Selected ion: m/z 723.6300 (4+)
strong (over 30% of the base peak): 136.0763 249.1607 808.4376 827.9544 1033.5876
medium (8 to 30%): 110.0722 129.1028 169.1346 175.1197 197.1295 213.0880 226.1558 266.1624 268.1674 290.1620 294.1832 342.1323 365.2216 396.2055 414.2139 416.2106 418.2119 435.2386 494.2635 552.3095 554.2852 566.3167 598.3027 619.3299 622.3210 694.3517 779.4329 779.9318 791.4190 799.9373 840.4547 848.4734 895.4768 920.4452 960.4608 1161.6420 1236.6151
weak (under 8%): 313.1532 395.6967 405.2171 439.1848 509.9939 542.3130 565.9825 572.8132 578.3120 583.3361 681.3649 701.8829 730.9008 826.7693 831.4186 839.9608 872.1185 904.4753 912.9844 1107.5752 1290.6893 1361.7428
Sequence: [Acetyl]-YIHKPTNPDEPPVAEQPKPLYPYR
Confidence in the match: fairly confident
Other possibilities: YIHK[Acetyl]PTNPDEPPVAEQPKPLYPYR, doubtful
These differ only in where the modification sits.
Mods: acetylation on the N-terminus; Precursor mass error: +8.8 ppm; Share of listed intensity explained: 66%; Organism: Homo sapiens; Measured neutral mass: 2890.491 Da; Order not shown by the fragments: Y1-P5, T6-E10, P17-K18, P19-L20, P22-Y23
Assigned peaks for the first candidate:
y6+ 808.44
y14++ 827.95
y8+ 1033.59
Y immonium 136.08
internal KP 226.16
y13++ iso1 779.93
y13++ 779.43
internal PD 213.09
H immonium 110.07
y3+ 435.24
b4-H2O+ 566.32
y4+ 598.30
y1+ 175.12
internal PPVAEQ 622.32
internal PV-CO 169.13
internal PDE 342.13
y3-NH3+ 418.21
internal PPV 294.18
y6-NH3+ 791.42
internal PPVAE 494.26
internal HK 266.16
y14+++ 552.31
internal PPVA 365.22
y5-NH3+ 694.35
internal PV 197.13
internal PVA 268.17
y9+ 1161.64
y6-NH3++ 396.21
internal PDEP 439.18
y11+ 1361.74
y10+ 1290.69
b5+ 681.36
y9-NH3++ 572.81
internal PTN 313.15
y12++ 730.90

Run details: Organism: Homo sapiens. Cleaved with trypsin. Fragmentation used: HCD.